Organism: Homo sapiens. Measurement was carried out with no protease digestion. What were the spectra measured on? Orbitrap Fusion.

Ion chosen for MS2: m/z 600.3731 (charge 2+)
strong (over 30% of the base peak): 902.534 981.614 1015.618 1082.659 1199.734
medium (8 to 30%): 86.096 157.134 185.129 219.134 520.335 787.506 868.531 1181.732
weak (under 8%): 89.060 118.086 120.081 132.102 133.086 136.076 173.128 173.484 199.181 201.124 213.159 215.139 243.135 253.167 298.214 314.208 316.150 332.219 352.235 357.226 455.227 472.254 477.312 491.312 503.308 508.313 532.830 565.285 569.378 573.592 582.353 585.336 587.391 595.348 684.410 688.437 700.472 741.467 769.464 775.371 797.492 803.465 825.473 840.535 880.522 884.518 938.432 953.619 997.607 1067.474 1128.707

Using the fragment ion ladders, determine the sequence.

Since the precursor at m/z 600.3731 has charge 2+, its neutral mass is 1198.732 Da.

y ions, from the C-terminus, starting at water plus a proton (19.018):
y1 118.086: +99.068 = V
y2 219.134: +101.048 = T
y3 332.219: +113.085 = L/I
y5 587.391: +255.172 = maybe R + V; order not shown
y6 700.472: +113.081 = L/I
y7 787.506: +87.034 = S
y8 902.534: +115.028 = D
y9 1015.618: +113.084 = L/I
y10 1128.707: +113.089 = L/I
How far from the last y ion to MH+? 71.03 = A

In the b series, reading runs from the N-terminus and begins at a proton (1.007):
b2 185.129: +184.122 = maybe A + L/I; order not shown
b3 298.214: +113.085 = L/I
b 769.464: +471.250 = an open gap
b 868.531: +99.067 = V
b 981.614: +113.083 = L/I
b 1082.659: +101.045 = T
Last b -> MH+ - H2O (whole peptide): 99.07 = V

b 769.464 plus y 587.391 differs from the neutral mass plus two protons by 156.11 = R

With a calculated mass of 1198.729 Da, ALLDSLRVLTV is the matched peptide. The ladders do not distinguish L from I.

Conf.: confident
Peak identities: 118.086 = y1, 219.134 = y2, 332.219 = y3, 587.391 = y5, 700.472 = y6, 787.506 = y7, 902.534 = y8, 1015.618 = y9, 508.313 = y9²⁺, 1128.707 = y10, 185.129 = b2, 298.214 = b3, 769.464 = b7, 868.531 = b8, 981.614 = b9, 491.312 = b9²⁺, 1082.659 = b10, 201.124 = y2-H2O, 314.208 = y3-H2O, 569.378 = y5-H2O, 884.518 = y8-H2O, 997.607 = y9-H2O, 595.348 = b6-H2O, 532.830 = b10-H2O²⁺, 157.134 = a2, 741.467 = a7, 840.535 = a8, 953.619 = a9, 1199.734 = precursor, 213.159 = internal-VL, 215.139 = internal-LT, 316.150 = internal-LDS, 357.226 = internal-SLR, 472.254 = internal-DSLR, 86.096 = immonium L/I